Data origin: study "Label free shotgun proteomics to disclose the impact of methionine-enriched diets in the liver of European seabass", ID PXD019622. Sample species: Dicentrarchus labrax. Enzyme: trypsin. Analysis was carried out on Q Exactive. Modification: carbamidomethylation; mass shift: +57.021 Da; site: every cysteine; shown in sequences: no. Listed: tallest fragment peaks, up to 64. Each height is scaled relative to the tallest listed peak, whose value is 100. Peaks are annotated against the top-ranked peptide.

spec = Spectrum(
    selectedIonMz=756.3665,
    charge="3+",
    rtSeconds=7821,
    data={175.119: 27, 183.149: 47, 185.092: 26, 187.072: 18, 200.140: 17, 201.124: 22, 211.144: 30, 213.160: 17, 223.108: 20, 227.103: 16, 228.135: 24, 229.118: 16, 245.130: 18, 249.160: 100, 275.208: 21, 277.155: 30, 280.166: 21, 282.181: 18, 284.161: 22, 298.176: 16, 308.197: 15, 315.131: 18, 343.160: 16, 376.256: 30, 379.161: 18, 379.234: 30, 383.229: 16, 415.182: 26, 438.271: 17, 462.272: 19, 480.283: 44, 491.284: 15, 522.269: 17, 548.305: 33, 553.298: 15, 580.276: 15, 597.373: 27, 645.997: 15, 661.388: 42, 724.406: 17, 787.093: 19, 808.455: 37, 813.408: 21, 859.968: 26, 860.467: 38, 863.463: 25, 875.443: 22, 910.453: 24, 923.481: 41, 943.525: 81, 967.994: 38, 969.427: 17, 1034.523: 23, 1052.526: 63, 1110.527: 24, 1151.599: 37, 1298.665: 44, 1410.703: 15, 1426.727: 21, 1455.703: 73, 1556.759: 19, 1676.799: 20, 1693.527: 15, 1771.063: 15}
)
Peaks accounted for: {"a_2": 249.160, "y_2": 275.208, "b_2": 277.155, "int. GEQ": 315.131, "y_3": 376.256, "int. QSY": 379.161, "y_4": 491.284, "y_5": 548.305, "y_6": 661.388, "y_7": 808.455, "y_8": 923.481, "b_8": 969.427, "y_9-H2O": 1034.523, "y_9": 1052.526, "y_10": 1151.599, "y_11": 1298.665, "y_12": 1426.727, "y_14": 1676.799}
Interpretation: LYGEQSYQFVEDFLGDTKK
ID confidence: 0.99
Mods: none
Intensity explained: 35%
Backbone bonds with an ion: 13 of 18
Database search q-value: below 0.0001
Observed mass: 2266.078 Da